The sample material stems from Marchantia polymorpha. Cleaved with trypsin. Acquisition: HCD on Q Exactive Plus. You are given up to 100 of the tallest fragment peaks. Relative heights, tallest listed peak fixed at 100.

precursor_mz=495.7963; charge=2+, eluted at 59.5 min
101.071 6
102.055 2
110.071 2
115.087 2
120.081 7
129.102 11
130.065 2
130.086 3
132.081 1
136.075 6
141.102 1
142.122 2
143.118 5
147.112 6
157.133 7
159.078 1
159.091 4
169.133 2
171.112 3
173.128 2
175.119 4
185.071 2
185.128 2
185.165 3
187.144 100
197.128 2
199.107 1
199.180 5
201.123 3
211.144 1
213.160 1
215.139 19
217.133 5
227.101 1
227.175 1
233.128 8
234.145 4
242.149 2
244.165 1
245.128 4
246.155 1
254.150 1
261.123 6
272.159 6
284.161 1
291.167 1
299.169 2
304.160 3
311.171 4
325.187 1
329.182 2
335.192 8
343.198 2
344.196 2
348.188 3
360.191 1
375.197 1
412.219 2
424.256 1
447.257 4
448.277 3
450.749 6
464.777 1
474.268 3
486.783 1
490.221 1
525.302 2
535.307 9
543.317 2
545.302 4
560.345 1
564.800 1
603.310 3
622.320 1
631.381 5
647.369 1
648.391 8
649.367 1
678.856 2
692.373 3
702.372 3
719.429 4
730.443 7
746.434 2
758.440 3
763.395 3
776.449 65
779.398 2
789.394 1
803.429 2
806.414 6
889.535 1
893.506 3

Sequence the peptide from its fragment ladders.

Charge 2+ and m/z 495.7963 put the neutral mass of the precursor at 989.578 Da.

Start at 19.018 (water plus a proton) and follow the y series from the C-terminus:
y1 147.112: +128.094 = K
y2 234.145: +87.033 = S
y3 335.192: +101.047 = T
y4 448.277: +113.085 = L/I
y5 535.307: +87.030 = S
y6 648.391: +113.084 = L/I
y7 719.429: +71.038 = A
y8 776.449: +57.020 = G
y9 889.535: +113.086 = L/I
End of the y ladder to MH+: 101.05 = T

b-ion series, N-terminus onward, starting at 1.007 (a proton):
b2 215.139: +214.132 = tentatively L/I + T, order unknown
b3 272.159: +57.020 = G
b4 343.198: +71.039 = A
b6 543.317: +200.119 = tentatively L/I + S, or T + V, order unknown

Peptide match TLGALSLTSK; calc. mass 989.576 Da. Telling L from I takes more than these masses.

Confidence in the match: 0.99
Assigned peaks: 187.144 is a2; 776.449 is y8; 215.139 is b2; 129.102 is y1-H2O; 535.307 is y5; 335.192 is y3; 648.391 is y6; 157.133 is internal-AL-CO; 272.159 is b3; 147.112 is y1; 143.118 is internal-LG-CO; 719.429 is y7; 234.145 is y2; 130.086 is y1-NH3; 448.277 is y4; 758.440 is y8-H2O; 171.112 is internal-LG; 201.123 is internal-LS; 197.128 is b2-H2O; 329.182 is internal-GALS; 173.128 is internal-LS-CO; 525.302 is b6-H2O; 343.198 is b4; 543.317 is b6; 242.149 is internal-LGA; 185.128 is internal-AL; 889.535 is y9; 254.150 is b3-H2O; 244.165 is a3; 325.187 is b4-H2O